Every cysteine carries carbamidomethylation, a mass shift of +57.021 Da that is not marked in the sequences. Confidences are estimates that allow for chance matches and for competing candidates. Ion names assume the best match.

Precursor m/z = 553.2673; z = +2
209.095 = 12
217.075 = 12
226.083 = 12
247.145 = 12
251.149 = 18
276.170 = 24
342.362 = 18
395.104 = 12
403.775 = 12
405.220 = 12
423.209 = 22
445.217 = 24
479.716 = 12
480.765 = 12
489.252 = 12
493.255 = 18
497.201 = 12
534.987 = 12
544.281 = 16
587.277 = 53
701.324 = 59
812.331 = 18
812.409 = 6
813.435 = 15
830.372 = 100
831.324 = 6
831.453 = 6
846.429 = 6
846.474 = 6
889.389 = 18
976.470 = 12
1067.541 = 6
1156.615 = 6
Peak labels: 587.277 [y5], 701.324 [y6], 830.372 [y7], 276.170 [b2], 405.220 [b3]
Candidate: FKENPEADR (very likely, 90%)
Chemical formula: C47H72N14O17; Calculated mass: 1104.5200 Da; Share of listed intensity explained: 42%; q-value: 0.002

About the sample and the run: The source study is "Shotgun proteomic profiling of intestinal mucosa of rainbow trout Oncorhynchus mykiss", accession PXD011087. The sample was sourced from Oncorhynchus mykiss. The sample: material: posterior intestinal mucosa; treatment: Yersinia ruckeri biotype 2 (A7959-11) bath exposure; time: 3 days post exposure; extract: FASP tryptic digest. Proteolytic enzyme: trypsin. Acquired on TripleTOF 5600.